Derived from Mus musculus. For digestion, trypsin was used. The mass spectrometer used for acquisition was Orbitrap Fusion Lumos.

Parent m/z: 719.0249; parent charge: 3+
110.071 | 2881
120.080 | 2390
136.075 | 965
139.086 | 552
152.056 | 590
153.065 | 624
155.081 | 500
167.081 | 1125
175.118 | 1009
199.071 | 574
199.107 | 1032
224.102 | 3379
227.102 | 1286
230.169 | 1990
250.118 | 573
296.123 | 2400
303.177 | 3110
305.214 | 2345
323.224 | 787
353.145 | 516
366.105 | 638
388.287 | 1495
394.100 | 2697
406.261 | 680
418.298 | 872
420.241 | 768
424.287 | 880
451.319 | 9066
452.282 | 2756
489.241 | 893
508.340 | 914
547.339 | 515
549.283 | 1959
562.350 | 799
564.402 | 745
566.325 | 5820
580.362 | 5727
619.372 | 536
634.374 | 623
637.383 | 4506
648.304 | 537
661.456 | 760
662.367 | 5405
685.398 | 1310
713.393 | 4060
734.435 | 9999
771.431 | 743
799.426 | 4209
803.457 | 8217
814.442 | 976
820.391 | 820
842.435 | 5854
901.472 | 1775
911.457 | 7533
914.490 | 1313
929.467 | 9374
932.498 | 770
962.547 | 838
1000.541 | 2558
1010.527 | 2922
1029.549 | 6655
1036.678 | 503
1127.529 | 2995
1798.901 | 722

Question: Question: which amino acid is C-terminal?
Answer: Residue: lysine (K).

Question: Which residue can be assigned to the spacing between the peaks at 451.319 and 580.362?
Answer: The two peaks differ by 129.043; this matches glutamate (E), residue mass 129.043.

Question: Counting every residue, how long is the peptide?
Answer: 13 residues in total.

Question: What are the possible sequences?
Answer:
1. (tmtpro)-FNFESVPES(ph)PGEK(tmtpro) | very strong, 99%

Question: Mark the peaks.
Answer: y1 451.319 | y2 580.362 | y3 637.383 | y4 734.435 | y7 1127.529 | b1 452.282 | b2 566.325 | b3 713.393 | b4 842.435 | b5 929.467 | y2-18 562.350 | y3-18 619.372 | y5-98 803.457 | y6-98 932.498 | y7-98 1029.549 | b5-18 911.457 | b6-18 1010.527 | a1 424.287 | a3 685.398 | a4 814.442 | a5 901.472 | int(PG) 155.081 | int(PE-28) 199.107 | int(PE) 227.102 | int(PES(ph)) 394.100 | imm F 120.080 | cleaved tag 305.214

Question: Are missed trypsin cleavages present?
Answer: It has none.

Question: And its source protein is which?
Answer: Trafficking protein particle complex subunit 9 (Trappc9, Q3U0M1), residues 945 to 957.

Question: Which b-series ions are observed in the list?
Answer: b1, b2, b3, b4 and b5.